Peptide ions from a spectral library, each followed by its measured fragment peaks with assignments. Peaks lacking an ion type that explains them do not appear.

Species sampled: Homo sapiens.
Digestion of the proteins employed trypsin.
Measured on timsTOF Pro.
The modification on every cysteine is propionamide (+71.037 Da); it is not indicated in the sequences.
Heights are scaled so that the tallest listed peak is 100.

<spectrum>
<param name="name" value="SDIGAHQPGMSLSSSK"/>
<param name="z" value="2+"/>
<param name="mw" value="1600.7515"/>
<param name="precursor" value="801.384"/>
<x>893.440 709.327 700.352 581.266 579.783 408.210 608.326 1004.469 553.276 792.874 792.379 1022.500 321.178 1021.500 643.814 1281.593 691.316 444.206 1229.594 681.329 994.447 1158.551 521.298 1003.480 266.124 390.202 796.388 615.306 570.772 875.427 606.305 691.839 863.392 573.272 1194.562</x>
<ab>100.0 77.9 53.2 48.8 34.6 22.9 20.2 18.4 17.3 16.6 15.2 14.0 13.9 13.3 11.3 8.3 8.2 7.4 6.8 6.6 5.6 5.3 5.3 4.7 4.7 4.4 3.6 3.5 3.4 3.3 3.2 3.1 3.1 2.9 2.7</ab>
<label>"y9" "b7" "y14(2+)" "b6" "y11(2+)" "y4" "y6" "y10-NH3" "a6" "precursor-NH3(2+)" "precursor-H2O(2+)" "y10 isotope" "y3" "y10" "y13(2+)" "b13" "b7-H2O" "b5" "y12" "a7" "b10" "y11" "y5" "y10-H2O" "internal HQ" "y4-H2O" "y8" "y12(2+)" "y11-H2O(2+)" "y9-H2O" "y12-H2O(2+)" "y14-NH3(2+)" "b9" "internal PGMSLS" "b12"</label>
</spectrum>
Reliability: 99%

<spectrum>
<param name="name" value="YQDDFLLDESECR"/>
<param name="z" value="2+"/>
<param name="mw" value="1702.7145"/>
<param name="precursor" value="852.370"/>
<x>922.392 809.308 1035.475 1413.600 1412.594 565.240 694.284 669.251 522.180 782.331 641.257 754.345 895.416 407.156 292.131 1182.546 843.855 765.321 676.275 506.190 478.209 1297.570 843.364 761.829 275.105 390.131 349.167 651.240 1010.448 764.327 1395.573</x>
<ab>100.0 87.7 49.5 38.3 37.8 35.4 33.8 32.4 31.0 29.0 25.5 22.0 19.2 16.1 15.7 14.9 13.7 13.1 11.0 10.9 9.8 8.4 8.2 7.6 7.4 7.4 7.0 7.0 5.2 4.9 3.3</ab>
<label>"y7" "y6" "y8" "y11 isotope" "y11" "y4" "y5" "b5" "b4" "b6" "a5" "a6" "b7" "b3" "b2" "y9" "precursor-NH3(2+)" "b6-NH3" "y5-H2O" "internal QDDF" "y3" "y10" "precursor-H2O(2+)" "y12-H2O(2+)" "b2-NH3" "b3-NH3" "y2" "b5-H2O" "b8" "b6-H2O" "y11-NH3"</label>
</spectrum>
Reliability: 99%

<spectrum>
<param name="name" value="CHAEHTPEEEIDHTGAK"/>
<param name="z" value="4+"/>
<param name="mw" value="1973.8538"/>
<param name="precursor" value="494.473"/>
<x>628.303 512.197 312.112 621.255 376.223 649.250 750.302 383.154 513.276 485.192 999.477 613.793 490.214 613.292 457.194 1110.497 375.650 610.296 366.647 741.383 1128.522 553.225 275.174 325.136</x>
<ab>100.0 84.1 52.1 47.8 45.0 42.0 39.7 38.6 38.3 32.2 29.5 27.1 24.1 21.1 18.9 18.1 18.0 17.9 16.7 16.0 16.0 15.6 14.3 13.6</ab>
<label>"y6" "b4" "b2" "a5" "y4" "b5" "b6" "b3" "y5" "internal PEEE" "y9" "y11(2+) isotope" "precursor-NH3(4+)" "y11(2+)" "internal TPEE" "y10-H2O" "b6(2+)" "y6-H2O" "b6-H2O(2+)" "y7" "y10" "b9(2+)" "y3" "b5(2+)"</label>
</spectrum>
Reliability: 99%

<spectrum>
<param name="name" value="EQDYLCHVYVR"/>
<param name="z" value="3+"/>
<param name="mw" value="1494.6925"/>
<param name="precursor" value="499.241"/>
<x>536.320 847.423 673.380 437.252 424.218 415.704 619.805 960.501 562.290 480.763 411.180 274.189 279.100 830.398 251.104 675.318 312.112 355.124 674.832 425.199 656.350 524.267</x>
<ab>100.0 78.4 75.3 39.9 27.1 25.0 25.0 24.4 13.5 13.5 12.7 12.4 9.8 9.6 9.6 9.5 8.1 4.2 4.2 3.9 3.9 3.6</ab>
<label>"y4" "y6" "y5" "y3" "y6(2+)" "y6-NH3(2+)" "y9(2+)" "y7" "y8(2+)" "y7(2+)" "internal CHV" "y2" "internal DY" "y6-NH3" "internal DY-CO" "y10-NH3(2+)" "internal CH" "b3-H2O" "y10-H2O(2+)" "internal LCH" "y5-NH3" "internal LCHV"</label>
</spectrum>
Reliability: 99%